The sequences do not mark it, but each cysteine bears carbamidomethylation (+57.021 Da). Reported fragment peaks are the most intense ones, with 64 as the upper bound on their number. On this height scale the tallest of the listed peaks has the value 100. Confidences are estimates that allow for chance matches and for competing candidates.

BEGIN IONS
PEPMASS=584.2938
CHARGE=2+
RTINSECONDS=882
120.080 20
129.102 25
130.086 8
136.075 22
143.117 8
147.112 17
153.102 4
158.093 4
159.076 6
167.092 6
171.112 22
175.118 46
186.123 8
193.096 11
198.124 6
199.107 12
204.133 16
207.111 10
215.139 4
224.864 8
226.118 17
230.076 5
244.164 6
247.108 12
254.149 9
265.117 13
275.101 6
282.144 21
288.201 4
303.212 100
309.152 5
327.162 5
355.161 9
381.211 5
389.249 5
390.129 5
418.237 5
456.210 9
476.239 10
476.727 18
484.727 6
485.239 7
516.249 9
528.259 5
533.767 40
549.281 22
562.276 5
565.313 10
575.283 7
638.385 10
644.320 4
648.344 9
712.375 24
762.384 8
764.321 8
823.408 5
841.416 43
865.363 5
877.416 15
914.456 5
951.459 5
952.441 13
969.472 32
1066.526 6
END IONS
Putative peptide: TPQEFFDKR (0.99)
PTMs: none
Formula: C53H78N14O16
Intensity explained: 59%
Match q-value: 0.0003
Measured neutral mass: 1166.573 Da
Order taken from the database: none
Labelled peaks: y1 at 175.118, y2 at 303.212, y3 at 418.237, y4 at 565.313, y5 at 712.375, y6 at 841.416, y7 at 969.472, y7(2+) at 485.239, y8 at 1066.526, y8(2+) at 533.767, b2 at 199.107, b3 at 327.162, b4 at 456.210, b7 at 865.363, y1-NH3 at 158.093, y6-H2O at 823.408, y7-H2O at 951.459, y7-NH3 at 952.441, y7-H2O(2+) at 476.239, y7-NH3(2+) at 476.727, b3-H2O at 309.152, a2 at 171.112, precursor-H2O(2+) at 575.283, int. PQ-CO at 198.124, int. PQ at 226.118, int. PQE at 355.161, int. PQEFFD at 764.321, immonium F at 120.080

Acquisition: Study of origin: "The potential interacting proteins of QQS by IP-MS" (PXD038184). This sample is of Arabidopsis thaliana origin. Conditions of this sample: material: anthers; time: flower stage 12-15; extract: immunoprecipitate. Digest: trypsin. For these measurements the instrument was LTQ and fragmentation was done by HCD.